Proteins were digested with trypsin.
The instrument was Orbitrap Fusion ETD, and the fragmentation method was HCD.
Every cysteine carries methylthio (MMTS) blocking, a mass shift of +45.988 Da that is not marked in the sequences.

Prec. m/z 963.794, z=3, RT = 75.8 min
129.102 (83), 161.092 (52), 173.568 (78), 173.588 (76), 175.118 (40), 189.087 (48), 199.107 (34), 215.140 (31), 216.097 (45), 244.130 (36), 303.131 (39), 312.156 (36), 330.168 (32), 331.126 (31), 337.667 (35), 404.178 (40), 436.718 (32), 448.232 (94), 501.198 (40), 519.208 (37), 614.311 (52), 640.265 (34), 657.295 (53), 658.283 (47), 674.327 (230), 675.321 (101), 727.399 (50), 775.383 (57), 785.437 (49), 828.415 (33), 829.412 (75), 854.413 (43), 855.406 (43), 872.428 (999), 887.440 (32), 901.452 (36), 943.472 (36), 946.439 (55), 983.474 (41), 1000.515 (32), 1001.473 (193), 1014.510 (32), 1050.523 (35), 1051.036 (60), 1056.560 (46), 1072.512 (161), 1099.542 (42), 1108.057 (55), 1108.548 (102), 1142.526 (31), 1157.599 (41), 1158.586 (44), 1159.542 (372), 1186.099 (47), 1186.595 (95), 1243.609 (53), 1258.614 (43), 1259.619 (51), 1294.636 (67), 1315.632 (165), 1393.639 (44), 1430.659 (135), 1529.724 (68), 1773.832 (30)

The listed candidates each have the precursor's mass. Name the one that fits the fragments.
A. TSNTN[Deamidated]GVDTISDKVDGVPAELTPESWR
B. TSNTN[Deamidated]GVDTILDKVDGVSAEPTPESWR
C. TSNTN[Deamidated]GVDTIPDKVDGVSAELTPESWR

The answer is B.

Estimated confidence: confident, 98%
Ions assigned: 175.118 = y1, 448.232 = y3, 674.327 = y5, 337.667 = y5++, 775.383 = y6, 872.428 = y7, 436.718 = y7++, 1001.473 = y8, 1072.512 = y9, 1159.542 = y10, 1258.614 = y11, 1315.632 = y12, 1430.659 = y13, 1529.724 = y14, 829.412 = y15++, 943.472 = y17++, 1050.523 = y19++, 1108.057 = y20++, 1157.599 = y21++, 1186.099 = y22++, 1243.609 = y23++, 189.087 = b2, 303.131 = b3, 404.178 = b4, 519.208 = b5, 1108.548 = b22++, 854.413 = y7-H2O, 855.406 = y7-NH3, 983.474 = y8-H2O, 1142.526 = y10-NH3, 501.198 = b5-H2O, 657.295 = b7-H2O, 1099.542 = b11-H2O, 161.092 = a2, 199.107 = internal PT, 215.140 = internal TI, 216.097 = internal NT, 244.130 = internal DK, 312.156 = internal DTI-H2O, 330.168 = internal DTI, 331.126 = internal NTN[Deamidated], 1186.595 = y22++ M+1, 1259.619 = y11 M+1